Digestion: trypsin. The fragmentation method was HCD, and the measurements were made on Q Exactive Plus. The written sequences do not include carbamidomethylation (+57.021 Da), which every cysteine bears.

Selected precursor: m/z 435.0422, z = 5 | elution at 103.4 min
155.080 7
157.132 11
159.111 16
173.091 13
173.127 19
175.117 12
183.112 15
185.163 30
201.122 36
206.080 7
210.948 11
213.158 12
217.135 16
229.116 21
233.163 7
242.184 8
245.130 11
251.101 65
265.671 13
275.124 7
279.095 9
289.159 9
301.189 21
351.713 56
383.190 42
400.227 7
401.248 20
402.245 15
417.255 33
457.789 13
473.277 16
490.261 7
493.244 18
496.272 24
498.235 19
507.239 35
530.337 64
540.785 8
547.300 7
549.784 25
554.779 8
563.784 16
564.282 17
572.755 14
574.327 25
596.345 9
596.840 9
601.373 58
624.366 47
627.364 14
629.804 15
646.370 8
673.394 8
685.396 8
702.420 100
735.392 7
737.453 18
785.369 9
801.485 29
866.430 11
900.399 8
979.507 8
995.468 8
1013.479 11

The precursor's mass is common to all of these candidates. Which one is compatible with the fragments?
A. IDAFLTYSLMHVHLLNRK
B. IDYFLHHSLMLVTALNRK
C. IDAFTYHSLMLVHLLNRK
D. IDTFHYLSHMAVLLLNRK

Option B.

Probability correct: 0.99
Fragment matches:
mz,ion
155.080,int(TA-H2O)
173.091,int(TA)
185.163,int(LV-CO)
201.122,a2
213.158,int(LV)
217.135,int(LM-CO)
229.116,b2
245.130,int(LM)
251.101,int(DY-CO)
265.671,y4²⁺
275.124,int(HH)
279.095,int(DY)
301.189,y5²⁺
351.713,y6²⁺
400.227,y3-NH3
401.248,y7²⁺
417.255,y3
457.789,y8²⁺
498.235,b8-H2O²⁺
507.239,b8²⁺
530.337,y4
554.779,b9-H2O²⁺
563.784,b9²⁺
564.282,b9²⁺ isotope
601.373,y5
685.396,y6-NH3
702.420,y6
801.485,y7
995.468,b8-H2O
1013.479,b8